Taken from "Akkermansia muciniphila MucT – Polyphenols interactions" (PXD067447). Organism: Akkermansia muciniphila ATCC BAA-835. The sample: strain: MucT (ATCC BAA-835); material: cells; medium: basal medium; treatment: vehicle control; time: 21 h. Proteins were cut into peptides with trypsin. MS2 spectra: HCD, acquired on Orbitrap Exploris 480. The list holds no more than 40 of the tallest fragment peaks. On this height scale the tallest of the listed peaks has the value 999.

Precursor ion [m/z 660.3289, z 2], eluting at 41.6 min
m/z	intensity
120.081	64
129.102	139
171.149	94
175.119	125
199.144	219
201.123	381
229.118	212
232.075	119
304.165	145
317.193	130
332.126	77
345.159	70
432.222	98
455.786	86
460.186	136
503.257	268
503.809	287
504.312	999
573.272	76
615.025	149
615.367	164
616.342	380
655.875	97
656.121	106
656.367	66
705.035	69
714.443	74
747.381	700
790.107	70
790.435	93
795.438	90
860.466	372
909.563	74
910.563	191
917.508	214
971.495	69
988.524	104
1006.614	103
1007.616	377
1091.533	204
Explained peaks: 175.12 = y1, 317.19 = y3, 432.22 = y4, 503.26 = y5, 616.34 = y6, 747.38 = y7, 860.47 = y8, 988.52 = y9, 1091.53 = y10, 229.12 = b2, 332.13 = b3, 460.19 = b4, 573.27 = b5, 971.50 = y9-17, 201.12 = a2, 232.08 = int CQ, 345.16 = int LCQ
Possible sequences:
- DLCQLMLADAAR | likely
- DLCQIMLADAAR | unlikely
Measured neutral mass: 1318.643 Da